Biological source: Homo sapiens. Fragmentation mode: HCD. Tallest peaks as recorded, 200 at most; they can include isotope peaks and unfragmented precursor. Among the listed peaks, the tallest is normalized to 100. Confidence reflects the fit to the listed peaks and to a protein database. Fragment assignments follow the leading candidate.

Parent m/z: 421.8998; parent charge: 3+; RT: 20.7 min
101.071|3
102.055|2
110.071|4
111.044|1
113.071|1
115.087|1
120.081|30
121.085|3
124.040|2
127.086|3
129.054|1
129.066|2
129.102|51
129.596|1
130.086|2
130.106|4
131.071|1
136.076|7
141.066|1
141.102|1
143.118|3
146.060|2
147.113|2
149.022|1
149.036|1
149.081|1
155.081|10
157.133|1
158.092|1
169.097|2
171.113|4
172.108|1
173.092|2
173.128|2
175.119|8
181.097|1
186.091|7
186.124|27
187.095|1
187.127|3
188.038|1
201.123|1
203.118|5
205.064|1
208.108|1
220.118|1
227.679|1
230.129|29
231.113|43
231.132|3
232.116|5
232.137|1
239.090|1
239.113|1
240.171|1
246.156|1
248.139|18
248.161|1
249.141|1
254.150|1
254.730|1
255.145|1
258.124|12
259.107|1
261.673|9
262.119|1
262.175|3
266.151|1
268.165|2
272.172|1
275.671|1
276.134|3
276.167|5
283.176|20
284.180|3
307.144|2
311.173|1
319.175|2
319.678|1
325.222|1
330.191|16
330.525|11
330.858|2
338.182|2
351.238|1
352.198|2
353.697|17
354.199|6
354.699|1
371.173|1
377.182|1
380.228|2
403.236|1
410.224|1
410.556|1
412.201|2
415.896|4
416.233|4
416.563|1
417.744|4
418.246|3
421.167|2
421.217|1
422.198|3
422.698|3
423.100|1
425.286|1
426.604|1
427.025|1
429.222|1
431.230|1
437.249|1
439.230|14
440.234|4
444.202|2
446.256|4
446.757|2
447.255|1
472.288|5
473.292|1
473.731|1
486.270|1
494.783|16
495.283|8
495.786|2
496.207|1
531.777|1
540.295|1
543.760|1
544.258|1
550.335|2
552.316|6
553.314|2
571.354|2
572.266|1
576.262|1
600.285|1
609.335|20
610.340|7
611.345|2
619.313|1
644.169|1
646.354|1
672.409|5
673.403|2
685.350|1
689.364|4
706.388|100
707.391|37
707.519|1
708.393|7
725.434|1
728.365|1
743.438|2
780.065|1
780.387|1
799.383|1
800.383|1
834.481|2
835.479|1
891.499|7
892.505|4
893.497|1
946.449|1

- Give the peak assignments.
  175.119 = y1 | 276.167 = y2 | 439.230 = y3 | 220.118 = y3(2+) | 552.316 = y4 | 609.335 = y5 | 706.388 = y6 | 353.697 = y6(2+) | 834.481 = y7 | 417.744 = y7(2+) | 891.499 = y8 | 446.256 = y8(2+) | 494.783 = y9(2+) | 330.191 = y9(3+) | 276.134 = b2 | 158.092 = y1-NH3 | 421.217 = y3-H2O | 689.364 = y6-NH3 | 437.249 = y8-H2O(2+) | 486.270 = y9-NH3(2+) | 258.124 = b2-H2O | 259.107 = b2-NH3 | 412.201 = b4-H2O | 540.295 = b5-H2O | 319.175 = b6-H2O(2+) | 101.071 = a1 | 248.139 = a2 | 415.896 = precursor-H2O(3+) | 127.086 = internal-PG-CO | 143.118 = internal-GI-CO | 155.081 = internal-PG | 171.113 = internal-GI | 186.124 = internal-GK | 268.165 = internal-PGI | 283.176 = internal-PGK | 380.228 = internal-PGKP | 431.230 = internal-PGIY | 550.335 = internal-PGKPGI | 120.081 = immonium F | 136.076 = immonium Y | 121.085 = immonium F iso1 | 187.127 = internal-GK iso1 | 249.141 = a2 iso1 | 284.180 = internal-PGK iso1 | 319.678 = b6-H2O(2+) iso1 | 330.525 = y9(3+) iso1 | 330.858 = y9(3+) iso2 | 354.199 = y6(2+) iso1 | 354.699 = y6(2+) iso2 | 416.233 = precursor-H2O(3+) iso1 | 416.563 = precursor-H2O(3+) iso2 | 418.246 = y7(2+) iso1 | 440.234 = y3 iso1 | 446.757 = y8(2+) iso1 | 447.255 = y8(2+) iso2 | 495.283 = y9(2+) iso1 | 495.786 = y9(2+) iso2 | 553.314 = y4 iso1 | 610.340 = y5 iso1 | 611.345 = y5 iso2 | 707.391 = y6 iso1 | 708.393 = y6 iso2 | 835.479 = y7 iso1 | 892.505 = y8 iso1

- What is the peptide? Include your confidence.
  QFPGKPGIYTR
P(correct): 99%